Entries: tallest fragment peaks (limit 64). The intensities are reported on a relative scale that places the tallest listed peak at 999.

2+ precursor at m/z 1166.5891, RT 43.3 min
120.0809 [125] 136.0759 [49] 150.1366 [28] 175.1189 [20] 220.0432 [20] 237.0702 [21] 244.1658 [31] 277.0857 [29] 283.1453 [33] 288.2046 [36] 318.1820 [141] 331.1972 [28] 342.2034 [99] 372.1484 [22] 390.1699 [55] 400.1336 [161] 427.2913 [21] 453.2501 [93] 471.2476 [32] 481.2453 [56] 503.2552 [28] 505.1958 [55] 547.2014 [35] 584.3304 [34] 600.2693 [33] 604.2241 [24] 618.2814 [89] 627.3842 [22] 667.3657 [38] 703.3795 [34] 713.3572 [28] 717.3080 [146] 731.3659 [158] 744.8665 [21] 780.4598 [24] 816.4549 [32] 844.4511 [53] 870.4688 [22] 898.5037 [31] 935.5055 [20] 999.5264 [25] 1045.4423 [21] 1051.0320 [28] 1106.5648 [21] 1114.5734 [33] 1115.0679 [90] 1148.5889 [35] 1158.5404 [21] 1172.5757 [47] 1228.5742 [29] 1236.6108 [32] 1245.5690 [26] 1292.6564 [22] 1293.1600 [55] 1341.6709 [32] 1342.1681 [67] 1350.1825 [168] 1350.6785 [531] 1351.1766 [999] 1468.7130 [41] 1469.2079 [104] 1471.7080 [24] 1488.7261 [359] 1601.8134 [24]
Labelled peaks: y2 +PK (244.1658), y3 +S (331.1972), y10 (1148.5889), y13 +PEN (1488.7261), y13(2+) (744.8665), y14 +I (1601.8134), b3 +ILD (342.2034), b5 +IE (584.3304), b6 +M[+15.9949] (731.3659), b7 +I (844.4511), y13-NH3 (1471.7080), b6-CH4SO (667.3657), b6-H2O (713.3572), a7 (816.4549), int. IEM[+15.9949] (390.1699), int. LDIE (471.2476), int. IEM[+15.9949]I (503.2552), int. DIEM[+15.9949] (505.1958), Imm-F (120.0809)
Best match: ILDIEM[+15.9949]IPENGFELEELSPK
Assignment confidence: strong
Also possible: nothing close
Calculated mass: 2331.1556 Da
Error: +3.5 ppm
Explained intensity: 26%
Cleavages seen: 7 of 19
Protein's organism: Methanococcus maripaludis
Observed mass: 2331.164 Da
Residues whose order the peaks leave open: I1-D3, I4-E5, P8-N10, G11-L17, P19-K20

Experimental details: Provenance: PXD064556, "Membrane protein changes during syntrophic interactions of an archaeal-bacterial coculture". The study covers Nitratidesulfovibrio vulgaris str. Hildenborough and Methanococcus maripaludis S2. enzyme=trypsin. Precursors were fragmented using HCD; instrument: Orbitrap Exploris 480.